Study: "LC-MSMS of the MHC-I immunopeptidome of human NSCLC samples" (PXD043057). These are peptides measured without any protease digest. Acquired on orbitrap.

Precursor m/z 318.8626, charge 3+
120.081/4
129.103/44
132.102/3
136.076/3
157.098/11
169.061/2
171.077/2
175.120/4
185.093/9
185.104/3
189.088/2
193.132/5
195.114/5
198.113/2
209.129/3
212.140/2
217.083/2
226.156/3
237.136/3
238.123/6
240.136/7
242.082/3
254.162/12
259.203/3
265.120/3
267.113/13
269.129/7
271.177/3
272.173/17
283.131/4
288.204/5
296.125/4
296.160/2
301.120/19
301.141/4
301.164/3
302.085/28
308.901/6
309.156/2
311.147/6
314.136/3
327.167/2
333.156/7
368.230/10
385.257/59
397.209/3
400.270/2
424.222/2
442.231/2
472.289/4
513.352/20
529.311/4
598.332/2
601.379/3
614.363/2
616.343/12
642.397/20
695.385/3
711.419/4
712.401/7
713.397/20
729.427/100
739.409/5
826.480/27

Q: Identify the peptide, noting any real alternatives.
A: KPSEKPRL
Conf.: almost certain, 99%

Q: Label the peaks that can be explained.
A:
- y1, 132.102
- b3^2, 157.098
- PS internal, 185.093
- SE-28 internal, 189.088
- y3^2, 193.132
- b2-17, 209.129
- SE internal, 217.083
- b2, 226.156
- PR internal, 254.162
- y2-17, 271.177
- y2, 288.204
- PSE-18 internal, 296.125
- b3-17, 296.160
- PSE internal, 314.136
- y3-17, 368.230
- y3, 385.257
- b4-18, 424.222
- b4, 442.231
- y4, 513.352
- y5, 642.397
- PSEKPR internal, 695.385
- y6-18, 711.419
- y6-17, 712.401
- y6, 729.427
- y7, 826.480

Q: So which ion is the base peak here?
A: At m/z 729.427 the ion is y6, which denotes the last 6 residues (SEKPRL), charge 1+.

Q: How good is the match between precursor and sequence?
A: Since the calculated m/z is 318.8625, the error works out to +0.2 ppm.